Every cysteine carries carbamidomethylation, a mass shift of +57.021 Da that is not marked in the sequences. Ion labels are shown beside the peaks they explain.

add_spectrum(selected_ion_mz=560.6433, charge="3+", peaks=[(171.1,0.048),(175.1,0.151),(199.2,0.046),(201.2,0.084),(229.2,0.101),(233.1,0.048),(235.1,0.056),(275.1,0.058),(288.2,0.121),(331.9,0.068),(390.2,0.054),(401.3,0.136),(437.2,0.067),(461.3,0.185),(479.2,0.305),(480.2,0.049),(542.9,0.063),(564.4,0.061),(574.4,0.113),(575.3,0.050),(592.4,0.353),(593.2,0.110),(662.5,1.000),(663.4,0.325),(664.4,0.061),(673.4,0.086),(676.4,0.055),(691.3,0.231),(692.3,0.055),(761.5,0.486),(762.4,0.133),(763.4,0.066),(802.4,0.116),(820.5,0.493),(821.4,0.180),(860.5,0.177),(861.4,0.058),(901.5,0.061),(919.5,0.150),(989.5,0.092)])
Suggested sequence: no confident match
Neutral mass: 1678.908 Da

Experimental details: Sampled organism(s): Homo sapiens. The study asks whether the mitochondrial fission GTPase Drp1 is phosphorylated at S579 by ERK2 kinase. Purified recombinant wild-type Drp1 or an S600D phosphomimetic mutant was phosphorylated in vitro by ERK2 and analysed by mass spectrometry to identify phosphorylation sites. Sample details: material: purified recombinant Drp1 protein; extract: in-gel trypsin digest. Data acquired on Orbitrap Fusion. Fragment tolerance: 0.5 m/z.